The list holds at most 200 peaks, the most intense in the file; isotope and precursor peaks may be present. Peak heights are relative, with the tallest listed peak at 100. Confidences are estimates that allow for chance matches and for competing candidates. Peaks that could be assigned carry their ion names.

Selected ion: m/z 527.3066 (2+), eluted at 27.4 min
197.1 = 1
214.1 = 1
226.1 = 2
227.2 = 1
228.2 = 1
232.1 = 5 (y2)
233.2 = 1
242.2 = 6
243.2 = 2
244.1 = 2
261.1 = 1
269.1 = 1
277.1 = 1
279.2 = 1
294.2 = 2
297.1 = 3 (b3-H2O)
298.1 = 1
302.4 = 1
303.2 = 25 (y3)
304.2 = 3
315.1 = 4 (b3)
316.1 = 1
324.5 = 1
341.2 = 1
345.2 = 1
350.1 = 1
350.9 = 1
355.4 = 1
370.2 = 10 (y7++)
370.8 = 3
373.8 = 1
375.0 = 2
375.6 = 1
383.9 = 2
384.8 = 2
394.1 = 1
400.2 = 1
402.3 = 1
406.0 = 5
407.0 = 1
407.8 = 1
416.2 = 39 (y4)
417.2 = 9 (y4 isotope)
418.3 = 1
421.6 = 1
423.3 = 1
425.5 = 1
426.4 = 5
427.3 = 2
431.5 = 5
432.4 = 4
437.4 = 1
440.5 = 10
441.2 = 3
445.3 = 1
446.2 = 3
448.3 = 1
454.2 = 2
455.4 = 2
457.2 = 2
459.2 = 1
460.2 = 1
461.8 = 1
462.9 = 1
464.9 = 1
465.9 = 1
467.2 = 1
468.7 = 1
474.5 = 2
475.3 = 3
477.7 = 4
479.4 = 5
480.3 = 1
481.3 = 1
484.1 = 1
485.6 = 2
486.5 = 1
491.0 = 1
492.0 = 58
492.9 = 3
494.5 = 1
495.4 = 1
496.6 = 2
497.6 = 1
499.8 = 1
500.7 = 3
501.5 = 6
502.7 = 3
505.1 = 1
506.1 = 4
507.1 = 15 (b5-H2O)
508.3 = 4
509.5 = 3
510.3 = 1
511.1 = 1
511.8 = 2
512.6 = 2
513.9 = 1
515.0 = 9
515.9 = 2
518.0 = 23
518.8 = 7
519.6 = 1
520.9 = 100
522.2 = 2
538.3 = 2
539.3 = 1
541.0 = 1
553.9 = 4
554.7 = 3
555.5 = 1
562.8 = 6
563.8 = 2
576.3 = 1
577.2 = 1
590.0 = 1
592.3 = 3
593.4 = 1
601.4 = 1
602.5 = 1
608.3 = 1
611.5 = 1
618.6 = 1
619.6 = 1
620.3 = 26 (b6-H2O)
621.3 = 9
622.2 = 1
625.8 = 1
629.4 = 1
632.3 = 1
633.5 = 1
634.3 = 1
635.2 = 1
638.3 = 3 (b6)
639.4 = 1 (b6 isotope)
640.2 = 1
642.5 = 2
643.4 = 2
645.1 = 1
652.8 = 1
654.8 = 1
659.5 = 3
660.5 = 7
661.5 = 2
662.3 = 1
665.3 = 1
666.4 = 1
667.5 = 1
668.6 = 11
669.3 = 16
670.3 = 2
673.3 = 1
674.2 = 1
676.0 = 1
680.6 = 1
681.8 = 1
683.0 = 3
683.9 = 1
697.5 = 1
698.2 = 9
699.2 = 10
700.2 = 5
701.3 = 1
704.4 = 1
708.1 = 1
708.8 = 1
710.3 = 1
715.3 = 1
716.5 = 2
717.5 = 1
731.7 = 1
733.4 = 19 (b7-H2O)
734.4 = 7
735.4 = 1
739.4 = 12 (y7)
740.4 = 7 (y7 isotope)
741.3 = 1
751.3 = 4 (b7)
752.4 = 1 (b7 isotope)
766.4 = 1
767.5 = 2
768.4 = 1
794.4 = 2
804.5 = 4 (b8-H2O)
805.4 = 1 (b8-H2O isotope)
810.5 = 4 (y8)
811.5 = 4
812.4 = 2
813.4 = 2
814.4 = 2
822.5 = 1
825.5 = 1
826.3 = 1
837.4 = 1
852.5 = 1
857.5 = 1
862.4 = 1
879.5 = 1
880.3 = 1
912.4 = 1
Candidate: ENAPLIIAGR
Estimated probability: 0.99
Modifications: none | Formula: C46H80N14O14 | Monoisotopic mass: 1052.5978 Da | Share of listed intensity explained: 26% | Bond coverage: 5 of 9 | Organism: Eubacterium limosum | Measured neutral mass: 1052.599 Da | Residues the ladder does not order: E1-N2, P4-I6, G9-R10

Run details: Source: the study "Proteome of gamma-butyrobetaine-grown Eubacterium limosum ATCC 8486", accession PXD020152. This one is from Eubacterium limosum. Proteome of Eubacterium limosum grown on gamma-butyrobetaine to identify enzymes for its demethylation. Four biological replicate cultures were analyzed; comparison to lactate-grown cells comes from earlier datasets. Sample conditions: strain: ATCC 8486; genome: CP019962.1; material: cells; treatment: gamma-butyrobetaine as growth substrate; dose: 50 mM; medium: defined anaerobic low salt medium. The digest was prepared with trypsin. Analysis was carried out on Orbitrap Fusion. Fragments were measured at unit resolution, so match them within 0.5 m/z.